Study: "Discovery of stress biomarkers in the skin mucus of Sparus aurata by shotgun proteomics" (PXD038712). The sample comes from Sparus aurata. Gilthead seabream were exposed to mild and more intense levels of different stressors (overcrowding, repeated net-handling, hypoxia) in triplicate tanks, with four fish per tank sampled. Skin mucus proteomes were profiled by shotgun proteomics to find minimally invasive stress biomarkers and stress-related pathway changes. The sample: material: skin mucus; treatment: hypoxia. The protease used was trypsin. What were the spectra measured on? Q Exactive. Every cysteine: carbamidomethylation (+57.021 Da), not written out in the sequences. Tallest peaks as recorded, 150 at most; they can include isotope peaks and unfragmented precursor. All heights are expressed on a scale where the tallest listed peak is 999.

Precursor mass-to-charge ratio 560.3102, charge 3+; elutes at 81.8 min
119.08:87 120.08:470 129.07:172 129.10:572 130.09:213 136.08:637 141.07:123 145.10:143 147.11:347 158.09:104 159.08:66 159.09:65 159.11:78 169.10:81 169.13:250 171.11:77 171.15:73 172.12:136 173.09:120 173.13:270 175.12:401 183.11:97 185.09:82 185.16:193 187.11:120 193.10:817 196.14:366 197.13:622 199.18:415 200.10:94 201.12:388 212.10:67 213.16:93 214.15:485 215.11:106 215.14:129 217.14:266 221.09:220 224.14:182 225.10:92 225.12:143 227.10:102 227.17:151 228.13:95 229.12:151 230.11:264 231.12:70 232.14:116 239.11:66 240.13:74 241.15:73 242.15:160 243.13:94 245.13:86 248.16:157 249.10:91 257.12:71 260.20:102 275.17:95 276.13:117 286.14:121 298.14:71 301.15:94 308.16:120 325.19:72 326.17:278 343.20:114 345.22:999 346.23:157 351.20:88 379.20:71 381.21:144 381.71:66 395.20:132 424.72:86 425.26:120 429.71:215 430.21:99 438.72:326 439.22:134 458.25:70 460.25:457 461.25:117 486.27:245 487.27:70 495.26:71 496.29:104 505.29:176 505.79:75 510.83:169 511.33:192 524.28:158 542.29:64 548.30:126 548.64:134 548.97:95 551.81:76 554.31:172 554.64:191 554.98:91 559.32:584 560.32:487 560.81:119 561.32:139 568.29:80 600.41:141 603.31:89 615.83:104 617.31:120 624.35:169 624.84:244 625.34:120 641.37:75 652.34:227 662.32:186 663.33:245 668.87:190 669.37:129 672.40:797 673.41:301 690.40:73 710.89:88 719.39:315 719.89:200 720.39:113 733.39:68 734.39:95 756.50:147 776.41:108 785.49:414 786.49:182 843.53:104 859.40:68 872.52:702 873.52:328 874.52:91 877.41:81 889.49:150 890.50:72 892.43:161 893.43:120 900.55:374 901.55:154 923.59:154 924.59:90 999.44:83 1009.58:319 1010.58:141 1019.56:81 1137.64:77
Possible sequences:
- QLTAQQHSILVDLGR (99%)
PTMs: none
Formula: C72H123N23O23
Monoisotopic mass: 1677.9162 Da
Explained intensity: 40%
Backbone bonds with an ion: 11 of 14
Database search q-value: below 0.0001
Measured neutral mass: 1677.909 Da
Order not fixed by the main ion series: Q1-L2, A4-Q5, L10-V11
Fragment ions: 175.12 (y1 +R), 232.14 (y2 +G), 345.22 (y3 +L), 460.25 (y4 +D), 672.40 (y6 +LV), 785.49 (y7 +I), 872.52 (y8 +S), 1009.58 (y9 +H), 505.29 (y9^2), 1137.64 (y10 +Q), 668.87 (y12^2 +AQ), 719.39 (y13^2 +T), 242.15 (b2 +QL), 343.20 (b3 +T), 542.29 (b5 +AQ), 158.09 (y1-NH3), 215.11 (y2-NH3), 496.29 (y9-H2O^2), 624.35 (y11-H2O^2), 624.84 (y11-NH3^2), 710.89 (y13-NH3^2), 224.14 (b2-H2O), 225.12 (b2-NH3), 325.19 (b3-H2O), 326.17 (b3-NH3), 524.28 (b5-H2O), 652.34 (b6-H2O), 395.20 (b7-H2O^2), 877.41 (b8-NH3), 438.72 (b8-H2O^2), 495.26 (b9-H2O^2), 551.81 (b10-H2O^2), 214.15 (a2), 554.31 (prec-H2O^3), 286.14 (internal DLG), 301.15 (internal TAQ), 346.23 (y3 13C), 439.22 (b8-H2O^2 13C), 461.25 (y4 13C), 505.79 (y9^2 13C), 554.64 (prec-H2O^3 13C), 554.98 (prec-H2O^3 13C2), 625.34 (y11-NH3^2 13C), 669.37 (y12^2 13C), 673.41 (y6 13C), 719.89 (y13^2 13C), 720.39 (y13^2 13C2), 786.49 (y7 13C), 873.52 (y8 13C), 874.52 (y8 13C2), 1010.58 (y9 13C)
Probably co-isolated: GYGSGVIQVLK (2+, m/z 560.82): 147.11 (y1), 221.09 (b2), 260.20 (y2), 600.41 (y5), 756.50 (y7), 843.53 (y8), 900.55 (y9)